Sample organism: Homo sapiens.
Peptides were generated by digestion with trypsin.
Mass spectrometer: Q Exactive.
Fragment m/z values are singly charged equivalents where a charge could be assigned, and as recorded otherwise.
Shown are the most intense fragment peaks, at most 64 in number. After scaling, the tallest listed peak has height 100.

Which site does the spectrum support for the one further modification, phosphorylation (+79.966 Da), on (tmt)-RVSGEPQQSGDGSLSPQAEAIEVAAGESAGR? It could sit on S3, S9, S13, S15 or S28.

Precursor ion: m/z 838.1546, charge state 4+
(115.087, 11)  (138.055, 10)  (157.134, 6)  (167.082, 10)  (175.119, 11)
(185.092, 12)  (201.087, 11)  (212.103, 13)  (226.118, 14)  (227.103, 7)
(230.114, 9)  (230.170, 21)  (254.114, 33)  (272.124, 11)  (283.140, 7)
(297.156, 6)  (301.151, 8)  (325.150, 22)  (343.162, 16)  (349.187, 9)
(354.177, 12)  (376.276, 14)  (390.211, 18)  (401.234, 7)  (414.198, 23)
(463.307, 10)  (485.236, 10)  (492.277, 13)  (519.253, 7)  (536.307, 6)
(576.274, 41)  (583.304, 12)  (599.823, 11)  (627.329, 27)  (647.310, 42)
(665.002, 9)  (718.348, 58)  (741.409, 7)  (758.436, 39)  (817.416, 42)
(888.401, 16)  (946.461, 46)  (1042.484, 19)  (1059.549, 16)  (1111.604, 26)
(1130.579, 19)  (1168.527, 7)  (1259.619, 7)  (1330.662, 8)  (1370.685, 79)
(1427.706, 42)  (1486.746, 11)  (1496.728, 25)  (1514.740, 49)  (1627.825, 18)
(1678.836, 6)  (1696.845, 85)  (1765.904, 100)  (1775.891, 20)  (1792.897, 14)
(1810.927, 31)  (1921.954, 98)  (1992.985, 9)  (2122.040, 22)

S15 is the modified position, so the peptide reads (tmt)-RVSGEPQQSGDGSLS(ph)PQAEAIEVAAGESAGR. A modification at S15 accounts for b13 at 1514.740 and b14 at 1627.825, whereas one at S13 does not. The modification must be on S15, not on S9, to fit b11 at 1370.685, b12 at 1427.706 and b13 at 1514.740. Judged by b11 at 1370.685, b12 at 1427.706 and b13 at 1514.740, the fit is to S15 and not to S3.

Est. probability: 98%
Peak assignments: 175.119: y1, 390.211: y4, 519.253: y5, 576.274: y6, 647.310: y7, 718.348: y8, 817.416: y9, 946.461: y10, 1059.549: y11, 1130.579: y12, 1259.619: y13, 1330.662: y14, 758.436: b5, 492.277: b7 2+, 1111.604: b8, 599.823: b9 2+, 1370.685: b11, 1427.706: b12, 1514.740: b13, 1627.825: b14, 741.409: b5-NH3, 1496.728: b13-H2O, 1696.845: b15-H3PO4, 1921.954: b17-H3PO4, 1992.985: b18-H3PO4, 2122.040: b19-H3PO4, 1486.746: a13, 201.087: int AE, 226.118: int PQ, 227.103: int EP, 254.114: int AEA-H2O, 272.124: int AEA, 297.156: int PQA, 354.177: int PQQ, 230.170: tag ion